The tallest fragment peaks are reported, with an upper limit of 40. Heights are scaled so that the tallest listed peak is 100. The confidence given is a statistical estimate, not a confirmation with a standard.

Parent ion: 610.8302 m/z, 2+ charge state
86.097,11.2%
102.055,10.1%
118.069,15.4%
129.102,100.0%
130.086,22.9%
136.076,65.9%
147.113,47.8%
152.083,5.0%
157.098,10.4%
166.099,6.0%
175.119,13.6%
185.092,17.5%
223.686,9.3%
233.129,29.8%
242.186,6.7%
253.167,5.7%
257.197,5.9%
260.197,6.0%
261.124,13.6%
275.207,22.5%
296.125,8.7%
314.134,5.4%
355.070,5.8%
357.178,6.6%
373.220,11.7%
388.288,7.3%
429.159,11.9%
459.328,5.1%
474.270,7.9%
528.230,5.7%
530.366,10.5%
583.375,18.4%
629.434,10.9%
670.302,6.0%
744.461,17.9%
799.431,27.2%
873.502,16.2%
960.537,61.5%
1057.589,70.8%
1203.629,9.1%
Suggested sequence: YPSEDVAALKK
How sure: 99%
Could also be: none close
Formula: C55H89N13O18
Precursor error: +0.8 ppm
Matched intensity: 80%
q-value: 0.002
From protein: Large ribosomal subunit protein eL6A (RPL6A, Q02326)
Residues: 10-20
Peptide ends: one end was not made by the enzyme
Peak labels:
129.102 y1-H2O
1057.589 y10
136.076 imm. Y
960.537 y9
147.113 y1
233.129 a2
130.086 y1-NH3
275.207 y2
744.461 y7
185.092 int(PS)
873.502 y8
261.124 b2
429.159 int(PSED)
86.097 imm. L/I
629.434 y6
530.366 y5
157.098 int(PS-CO)
102.055 imm. E
296.125 int(PSE-H2O)
388.288 y3
242.186 int(LK)
357.178 int(DVAA)
257.197 y2-H2O
528.230 int(PSEDV)
314.134 int(PSE)
459.328 y4

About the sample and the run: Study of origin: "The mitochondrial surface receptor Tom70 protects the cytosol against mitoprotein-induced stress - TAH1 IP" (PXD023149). The analysed material came from Saccharomyces cerevisiae. Protease: trypsin. What were the spectra measured on? Q Exactive HF. Note that fragments of known charge are reported as if singly charged.